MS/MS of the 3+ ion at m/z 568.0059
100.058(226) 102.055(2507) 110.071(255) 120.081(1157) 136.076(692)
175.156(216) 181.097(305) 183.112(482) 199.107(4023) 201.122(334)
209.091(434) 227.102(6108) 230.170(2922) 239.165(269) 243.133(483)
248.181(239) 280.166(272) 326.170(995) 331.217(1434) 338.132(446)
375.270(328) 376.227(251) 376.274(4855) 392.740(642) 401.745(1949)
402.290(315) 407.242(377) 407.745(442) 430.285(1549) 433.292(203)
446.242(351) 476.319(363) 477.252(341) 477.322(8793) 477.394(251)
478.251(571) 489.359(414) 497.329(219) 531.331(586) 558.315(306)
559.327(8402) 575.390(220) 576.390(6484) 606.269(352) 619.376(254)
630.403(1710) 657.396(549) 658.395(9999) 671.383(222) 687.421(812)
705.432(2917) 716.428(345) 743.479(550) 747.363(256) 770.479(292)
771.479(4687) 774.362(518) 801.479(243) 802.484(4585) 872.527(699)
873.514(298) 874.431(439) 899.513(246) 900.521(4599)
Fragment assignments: {"y1": 376.274, "y2": 477.322, "y2^2": 239.165, "y3": 576.390, "y4": 705.432, "y5": 802.484, "y5^2": 401.745, "b1": 331.217, "b2": 430.285, "b3": 559.327, "b4": 658.395, "b5": 771.479, "b6": 900.521, "y4-18": 687.421, "y5-18^2": 392.740, "a2": 402.290, "a3": 531.331, "a4": 630.403, "a5": 743.479, "a6": 872.527, "internal VT-18": 183.112, "internal EP-28": 199.107, "internal VT": 201.122, "internal EP-18": 209.091, "internal EP": 227.102, "internal LE": 243.133, "internal PEV": 326.170, "imm(E)": 102.055, "intact tag": 230.170}
Best candidate: [+229.1629]-TVEVLEPEVTK[+229.1629] 99%
Modified residues: a TMT 6/10/11-plex tag on the N-terminus and a TMT 6/10/11-plex tag on K11 | Molecular formula: C71[13C]8H134N14[15N]2O24 | Intensity explained: 87% | Bond coverage: 10 of 10 | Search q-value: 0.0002 | Precursor neutral mass: 1700.996 Da
Likely interfering peptide: [+229.1629]-TDC[+57.0215]PALPPGWK[+229.1629], 3+, precursor 567.31. Ions: b2 446.242, b3 606.269, y3 619.376, y4 716.428, b5 774.362

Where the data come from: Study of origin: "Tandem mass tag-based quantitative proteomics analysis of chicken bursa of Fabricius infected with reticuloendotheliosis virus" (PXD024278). The sample analysed here came from Gallus gallus. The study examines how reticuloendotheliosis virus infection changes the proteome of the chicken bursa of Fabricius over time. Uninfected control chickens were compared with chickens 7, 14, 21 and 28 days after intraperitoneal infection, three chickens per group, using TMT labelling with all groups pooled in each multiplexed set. Experimental condition: strain: specific-pathogen-free chicken; material: bursa of Fabricius; fraction: 5. Protease: trypsin. Instrument and fragmentation method: Q Exactive Plus, HCD.